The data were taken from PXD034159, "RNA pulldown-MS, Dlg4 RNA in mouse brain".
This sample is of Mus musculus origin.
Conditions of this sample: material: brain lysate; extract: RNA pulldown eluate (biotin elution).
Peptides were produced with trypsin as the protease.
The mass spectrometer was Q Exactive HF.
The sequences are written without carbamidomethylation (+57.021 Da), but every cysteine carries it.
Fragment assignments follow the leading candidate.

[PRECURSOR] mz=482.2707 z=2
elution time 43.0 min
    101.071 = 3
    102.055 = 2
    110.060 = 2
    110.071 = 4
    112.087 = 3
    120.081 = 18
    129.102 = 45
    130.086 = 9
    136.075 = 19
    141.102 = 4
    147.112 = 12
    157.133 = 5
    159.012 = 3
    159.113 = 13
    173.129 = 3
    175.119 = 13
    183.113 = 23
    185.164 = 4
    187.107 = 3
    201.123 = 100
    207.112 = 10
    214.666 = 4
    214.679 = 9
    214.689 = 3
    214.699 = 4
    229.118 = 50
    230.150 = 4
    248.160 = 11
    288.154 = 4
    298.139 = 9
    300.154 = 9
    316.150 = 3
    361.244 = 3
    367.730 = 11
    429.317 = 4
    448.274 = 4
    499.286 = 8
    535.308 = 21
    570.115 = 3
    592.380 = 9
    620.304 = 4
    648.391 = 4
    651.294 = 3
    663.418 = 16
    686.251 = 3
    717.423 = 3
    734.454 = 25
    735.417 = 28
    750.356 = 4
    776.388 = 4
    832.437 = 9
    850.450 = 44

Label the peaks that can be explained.
147.112 [y1 +K], 248.160 [y2 +T], 361.244 [y3 +L], 448.274 [y4 +S], 535.308 [y5 +S], 648.391 [y6 +I], 735.417 [y7 +S], 850.450 [y8 +D], 229.118 [b2 +ID], 316.150 [b3 +S], 129.102 [y1-H2O], 130.086 [y1-NH3], 230.150 [y2-H2O], 832.437 [y8-H2O], 298.139 [b3-H2O], 201.123 [a2], 288.154 [a3]

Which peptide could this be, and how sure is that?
{"IDSISSLTK": "99%"}

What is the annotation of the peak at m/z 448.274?
The peak at m/z 448.274 is y4: the last 4 residues (SLTK), charge 1+.

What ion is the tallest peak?
The peak at m/z 201.123 is a2: the first 2 residues (ID), charge 1+, minus CO.

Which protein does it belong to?
Reticulon-3 (Rtn3, Q9ES97), residues 750 to 758.